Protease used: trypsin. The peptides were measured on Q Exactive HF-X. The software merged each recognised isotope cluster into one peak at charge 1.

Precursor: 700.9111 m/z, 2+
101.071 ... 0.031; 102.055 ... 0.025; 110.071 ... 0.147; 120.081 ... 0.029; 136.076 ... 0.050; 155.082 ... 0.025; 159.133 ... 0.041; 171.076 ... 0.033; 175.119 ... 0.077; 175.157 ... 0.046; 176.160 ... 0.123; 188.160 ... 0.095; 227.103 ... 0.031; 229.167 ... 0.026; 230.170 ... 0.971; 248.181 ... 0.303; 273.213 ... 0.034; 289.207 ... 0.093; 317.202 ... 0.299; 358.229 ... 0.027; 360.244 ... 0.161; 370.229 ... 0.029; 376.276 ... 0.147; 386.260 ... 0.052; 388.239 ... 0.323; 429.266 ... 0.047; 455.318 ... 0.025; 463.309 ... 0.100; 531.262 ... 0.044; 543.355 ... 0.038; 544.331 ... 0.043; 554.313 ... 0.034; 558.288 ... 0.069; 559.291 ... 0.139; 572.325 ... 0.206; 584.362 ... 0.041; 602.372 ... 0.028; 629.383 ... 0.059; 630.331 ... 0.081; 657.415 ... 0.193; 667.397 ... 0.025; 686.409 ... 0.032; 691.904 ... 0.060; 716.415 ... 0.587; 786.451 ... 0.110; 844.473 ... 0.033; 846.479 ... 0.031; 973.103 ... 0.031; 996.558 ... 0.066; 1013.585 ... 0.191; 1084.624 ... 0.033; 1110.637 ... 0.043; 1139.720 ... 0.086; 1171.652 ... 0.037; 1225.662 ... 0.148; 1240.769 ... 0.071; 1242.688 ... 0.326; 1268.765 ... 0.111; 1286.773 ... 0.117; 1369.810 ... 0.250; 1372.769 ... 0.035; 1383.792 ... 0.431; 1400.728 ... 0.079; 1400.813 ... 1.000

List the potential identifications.
(tmt)-SAPSIPK(tmt)EN
Conf.: 0.99

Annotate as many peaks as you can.
y4 716.415
y7 1013.585
y8 1084.624
b1 317.202
b2 388.239
b4 572.325
b7 1139.720
b8 1268.765
y7-NH3 996.558
b2-H2O 370.229
b4-H2O 554.313
b5-H2O 667.397
a1 289.207
a2 360.244
a4 544.331
a8 1240.769
precursor-H2O++ 691.904
precursor 1400.813
int PK(tmt)E 584.362
immonium E 102.055
whole tag 230.170

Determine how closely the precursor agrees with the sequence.
That is an error of 0.0 ppm, since the calculated m/z is 700.9111.

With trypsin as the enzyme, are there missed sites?
The sequence shows 1: after K7.

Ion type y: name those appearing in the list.
y4, y7 and y8.